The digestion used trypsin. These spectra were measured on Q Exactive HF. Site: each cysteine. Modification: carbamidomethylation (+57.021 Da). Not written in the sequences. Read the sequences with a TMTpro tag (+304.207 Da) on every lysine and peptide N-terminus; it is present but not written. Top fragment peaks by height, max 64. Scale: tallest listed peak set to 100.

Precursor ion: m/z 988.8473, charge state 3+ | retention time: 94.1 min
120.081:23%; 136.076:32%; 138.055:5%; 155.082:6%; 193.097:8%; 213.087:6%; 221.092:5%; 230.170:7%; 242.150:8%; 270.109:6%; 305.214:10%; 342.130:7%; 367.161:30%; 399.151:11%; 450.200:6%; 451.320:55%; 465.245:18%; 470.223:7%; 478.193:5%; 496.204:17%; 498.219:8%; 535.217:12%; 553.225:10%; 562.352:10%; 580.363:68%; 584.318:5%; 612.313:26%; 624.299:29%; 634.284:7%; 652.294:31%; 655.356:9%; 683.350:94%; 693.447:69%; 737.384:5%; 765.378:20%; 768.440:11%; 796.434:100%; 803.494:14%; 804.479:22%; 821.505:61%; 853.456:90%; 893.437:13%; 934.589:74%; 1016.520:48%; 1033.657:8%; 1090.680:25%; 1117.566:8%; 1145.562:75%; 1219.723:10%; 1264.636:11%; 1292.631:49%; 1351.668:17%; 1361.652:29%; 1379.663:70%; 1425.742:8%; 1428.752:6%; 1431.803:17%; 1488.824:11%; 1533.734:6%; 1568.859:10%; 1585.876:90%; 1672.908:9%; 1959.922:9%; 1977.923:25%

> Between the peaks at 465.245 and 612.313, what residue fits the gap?
With a residue mass of 147.068, phenylalanine (F) matches the gap of 147.068.

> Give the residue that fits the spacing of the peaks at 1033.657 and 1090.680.
Delta = 57.023; match: glycine (G) (residue mass 57.021).

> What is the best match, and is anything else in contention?
- CFAIGYEFSPGPDEGVIQLEK (near certain)

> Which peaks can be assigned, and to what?
120.081 -> imm(F), 136.076 -> imm(Y), 155.082 -> PG internal, 193.097 -> GY-28 internal, 213.087 -> PD internal, 221.092 -> GY internal, 242.150 -> IQ internal, 270.109 -> GPD internal, 305.214 -> whole tag, 342.130 -> PDE internal, 367.161 -> PGPD internal, 399.151 -> GPDE internal, 451.320 -> y1, 465.245 -> b1, 496.204 -> PGPDE internal, 498.219 -> PDEGV internal, 553.225 -> PGPDEG internal, 562.352 -> y2-18, 580.363 -> y2, 584.318 -> a2, 612.313 -> b2, 655.356 -> a3, 683.350 -> b3, 693.447 -> y3, 768.440 -> a4, 796.434 -> b4, 803.494 -> y4-18, 804.479 -> y4-17, 821.505 -> y4, 853.456 -> b5, 934.589 -> y5, 1016.520 -> b6, 1033.657 -> y6, 1090.680 -> y7, 1117.566 -> a7, 1145.562 -> b7, 1219.723 -> y8, 1264.636 -> a8, 1292.631 -> b8, 1351.668 -> a9, 1361.652 -> b9-18, 1379.663 -> b9, 1431.803 -> y10, 1488.824 -> y11, 1533.734 -> b11, 1568.859 -> y12-17, 1585.876 -> y12, 1672.908 -> y13